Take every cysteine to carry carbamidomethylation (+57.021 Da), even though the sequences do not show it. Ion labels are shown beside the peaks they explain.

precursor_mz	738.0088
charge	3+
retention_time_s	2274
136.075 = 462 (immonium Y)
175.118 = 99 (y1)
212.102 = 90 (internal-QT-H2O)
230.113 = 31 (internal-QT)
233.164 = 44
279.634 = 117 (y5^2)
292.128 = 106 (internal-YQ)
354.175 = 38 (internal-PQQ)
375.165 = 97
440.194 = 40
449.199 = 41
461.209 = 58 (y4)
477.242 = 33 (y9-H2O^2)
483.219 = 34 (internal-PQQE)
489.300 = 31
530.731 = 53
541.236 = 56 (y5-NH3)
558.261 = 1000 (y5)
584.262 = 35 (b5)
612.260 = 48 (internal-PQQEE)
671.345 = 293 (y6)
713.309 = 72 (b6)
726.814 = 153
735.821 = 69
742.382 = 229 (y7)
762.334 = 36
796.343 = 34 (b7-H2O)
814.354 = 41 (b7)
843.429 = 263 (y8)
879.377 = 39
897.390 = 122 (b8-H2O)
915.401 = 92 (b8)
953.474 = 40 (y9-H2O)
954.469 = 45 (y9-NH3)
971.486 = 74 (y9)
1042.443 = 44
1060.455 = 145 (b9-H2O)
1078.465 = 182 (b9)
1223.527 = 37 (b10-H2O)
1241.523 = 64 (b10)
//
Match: TPQQEETTYYQTALPGNDR
Confidence in the match: very high
Next best: nothing close
Modifications: none
Chemical formula: C94H142N26O36
Theoretical neutral mass: 2211.0080 Da
Matched intensity: 86%
Backbone bonds with an ion: 12 of 18
Neutral mass: 2211.005 Da
Order taken from the database: T1-E5, G16-D18

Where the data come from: Species: Homo sapiens. Proteolysis: trypsin. Fragmentation | HCD.